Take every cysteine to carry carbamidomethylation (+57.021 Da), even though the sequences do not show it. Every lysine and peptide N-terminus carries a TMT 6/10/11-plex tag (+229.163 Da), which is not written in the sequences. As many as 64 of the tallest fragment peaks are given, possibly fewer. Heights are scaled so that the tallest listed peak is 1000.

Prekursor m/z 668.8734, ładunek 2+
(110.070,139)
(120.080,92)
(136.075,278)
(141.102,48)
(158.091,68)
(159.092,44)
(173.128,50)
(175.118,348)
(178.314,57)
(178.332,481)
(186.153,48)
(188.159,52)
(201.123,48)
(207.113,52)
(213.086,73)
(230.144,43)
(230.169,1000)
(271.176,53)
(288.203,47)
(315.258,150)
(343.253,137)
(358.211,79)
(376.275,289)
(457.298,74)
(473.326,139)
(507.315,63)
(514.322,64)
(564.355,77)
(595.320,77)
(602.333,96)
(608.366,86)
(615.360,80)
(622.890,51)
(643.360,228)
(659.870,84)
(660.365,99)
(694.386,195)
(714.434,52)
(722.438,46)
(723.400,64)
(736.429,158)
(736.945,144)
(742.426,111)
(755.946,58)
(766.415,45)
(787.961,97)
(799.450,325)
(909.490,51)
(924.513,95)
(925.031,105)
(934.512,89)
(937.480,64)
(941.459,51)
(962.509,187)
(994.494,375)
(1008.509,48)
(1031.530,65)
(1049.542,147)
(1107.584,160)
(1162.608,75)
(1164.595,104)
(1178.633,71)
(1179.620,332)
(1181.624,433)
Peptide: LGNEVGYSIR, probability 0.99
Modified residues: only the fixed ones
Calculated mass: 1335.7350 Da
Precursor mass error: -2.0 ppm
Share of listed intensity explained: 51%
Precursor neutral mass: 1335.732 Da
Fragment matches: 136.08 = imm Y, 158.09 = y1-17, 175.12 = y1, 230.17 = intact tag, 271.18 = y2-17, 288.20 = y2, 315.26 = a1, 343.25 = b1, 358.21 = y3-17, 514.32 = b3, 595.32 = y5, 615.36 = a4, 643.36 = b4, 659.87 = prec-18^2+, 660.37 = prec-17^2+, 694.39 = y6, 714.43 = a5, 742.43 = b5, 799.45 = b6, 934.51 = a7, 937.48 = y8, 962.51 = b7, 994.49 = y9, 1031.53 = b8-18, 1049.54 = b8

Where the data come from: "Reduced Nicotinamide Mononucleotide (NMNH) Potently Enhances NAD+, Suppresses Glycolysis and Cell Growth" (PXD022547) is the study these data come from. The sample analysed here came from Homo sapiens. Sample conditions: material: cultured cells. The peptides come from proteins digested with trypsin. Spectra were acquired by HCD fragmentation; the instrument was Orbitrap Fusion Lumos.